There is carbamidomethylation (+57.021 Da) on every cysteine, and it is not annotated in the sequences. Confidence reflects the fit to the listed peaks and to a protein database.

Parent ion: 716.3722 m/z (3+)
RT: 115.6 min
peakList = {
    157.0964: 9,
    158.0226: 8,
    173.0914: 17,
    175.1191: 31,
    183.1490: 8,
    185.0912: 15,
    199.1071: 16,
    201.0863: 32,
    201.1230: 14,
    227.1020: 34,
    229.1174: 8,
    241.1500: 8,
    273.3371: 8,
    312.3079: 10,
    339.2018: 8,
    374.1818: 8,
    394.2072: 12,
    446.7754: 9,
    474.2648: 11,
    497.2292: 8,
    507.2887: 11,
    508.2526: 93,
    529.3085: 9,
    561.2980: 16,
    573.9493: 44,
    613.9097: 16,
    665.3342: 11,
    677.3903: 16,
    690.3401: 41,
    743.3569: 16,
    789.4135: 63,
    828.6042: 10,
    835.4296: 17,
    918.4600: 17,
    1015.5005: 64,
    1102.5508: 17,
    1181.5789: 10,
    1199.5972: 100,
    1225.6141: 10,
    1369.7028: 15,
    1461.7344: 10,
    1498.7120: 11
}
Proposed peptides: {"AEAPAGPALGLPSPEVESGLER": 0.99}
PTMs: none; Elemental formula: C93H151N25O33; Monoisotopic mass: 2146.0906 Da; Explained intensity: 77%; Backbone bonds with an ion: 14 of 21; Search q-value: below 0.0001; Source protein: Nuclear cap-binding protein subunit 3 (Ncbp3, Q8BZR9); Protein positions: 13-34; Species: Mus musculus; Precursor neutral mass: 2146.095 Da; Order not shown by the fragments: A1-E2, A3-G6, P7-A8, G19-E21
Peak identities:
y11	1199.60
y9 2+	508.25
y9	1015.50
y7	789.41
y6	690.34
int. PE	227.10
b2	201.09
y1	175.12
y8	918.46
b10	835.43
a2	173.09
y10	1102.55
int. PE-CO	199.11
y5	561.30
int. PS	185.09
y13	1369.70
int. EV-CO	201.12
int. PAGPA	394.21
y4	474.26
b8	665.33
int. PAGPAL	507.29
y11-H2O	1181.58
int. PS-CO	157.10
b6	497.23
int. EV	229.12
int. GPAL	339.20

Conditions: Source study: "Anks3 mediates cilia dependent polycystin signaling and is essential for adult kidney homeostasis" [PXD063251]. The sample originates from Mus musculus. The study asks how Anks3 mediates cilia-dependent polycystin signaling in the kidney. Anks3 was immunoprecipitated from primary kidney cell cultures of an inducible Pkd1 conditional mouse line, with (Pkd1 knockout) or without (wild type) in vitro doxycycline induction, three mice each. The Anks3 interactors and phosphorylation changes were compared by label-free proteomics. Conditions of this sample: strain: Pkd1 flox/flox; Pax8rtTA; TetOCre; material: primary kidney cell culture; extract: anti-Anks3 immunoprecipitate, 75 kDa gel band. The sample was digested using trypsin. Spectra from Q Exactive Plus.